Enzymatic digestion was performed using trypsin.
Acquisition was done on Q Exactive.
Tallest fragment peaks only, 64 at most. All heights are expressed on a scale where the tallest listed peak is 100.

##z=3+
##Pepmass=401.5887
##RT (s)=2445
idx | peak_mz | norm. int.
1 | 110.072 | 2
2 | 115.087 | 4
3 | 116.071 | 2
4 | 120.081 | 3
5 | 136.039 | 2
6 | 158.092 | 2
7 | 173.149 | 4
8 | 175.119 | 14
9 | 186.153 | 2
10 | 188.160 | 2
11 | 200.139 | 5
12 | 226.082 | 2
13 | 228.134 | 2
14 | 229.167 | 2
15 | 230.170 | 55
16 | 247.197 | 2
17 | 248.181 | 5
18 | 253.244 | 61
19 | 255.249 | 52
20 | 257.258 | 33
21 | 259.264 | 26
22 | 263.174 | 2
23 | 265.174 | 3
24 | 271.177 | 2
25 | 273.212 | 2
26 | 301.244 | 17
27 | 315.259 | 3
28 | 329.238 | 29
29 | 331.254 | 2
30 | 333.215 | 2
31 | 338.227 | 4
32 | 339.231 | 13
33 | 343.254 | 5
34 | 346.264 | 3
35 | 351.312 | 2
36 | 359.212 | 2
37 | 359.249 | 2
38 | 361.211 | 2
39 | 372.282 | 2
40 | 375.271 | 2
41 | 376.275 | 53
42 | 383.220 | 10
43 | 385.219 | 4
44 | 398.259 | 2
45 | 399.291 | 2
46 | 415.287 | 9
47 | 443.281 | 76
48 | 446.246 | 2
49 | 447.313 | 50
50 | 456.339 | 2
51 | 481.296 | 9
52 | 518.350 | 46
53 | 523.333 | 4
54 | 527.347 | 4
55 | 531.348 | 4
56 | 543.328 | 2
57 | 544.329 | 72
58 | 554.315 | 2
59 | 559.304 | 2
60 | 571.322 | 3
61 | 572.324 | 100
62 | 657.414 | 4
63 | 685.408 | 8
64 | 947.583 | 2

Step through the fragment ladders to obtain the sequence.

The precursor, m/z 401.5887 with charge state 3+, has neutral mass 1201.744 Da.

Here is the y series, read from the C-terminus and starting from water plus a proton (19.018):
y1 376.275: +357.257 = K(+229.16)
y2 447.313: +71.038 = A
y3 518.350: +71.037 = A
MH+ minus the last y ion: 684.40 = an unassigned stretch

Stepping through the b ions from the N-terminus, beginning from a proton (1.007):
b1 329.238: +328.231 = V with the terminal +229.16
b2 443.281: +114.043 = N
b3 572.324: +129.043 = E
b4 685.408: +113.084 = L/I
End of the b ladder to MH+ - H2O: 499.33 = an unassigned stretch

The spectrum is assigned to (tmt)-VNELAAK(tmt), calculated mass 1201.744 Da. The masses do not tell L from I, so that choice is not read from the ladders.

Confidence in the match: secure, 99%
Labelled peaks:
230.17  tag ion
301.24  a1
329.24  b1
359.25  y1-NH3
376.28  y1
415.29  a2
443.28  b2
447.31  y2
518.35  y3
544.33  a3
554.32  b3-H2O
572.32  b3
657.41  a4
685.41  b4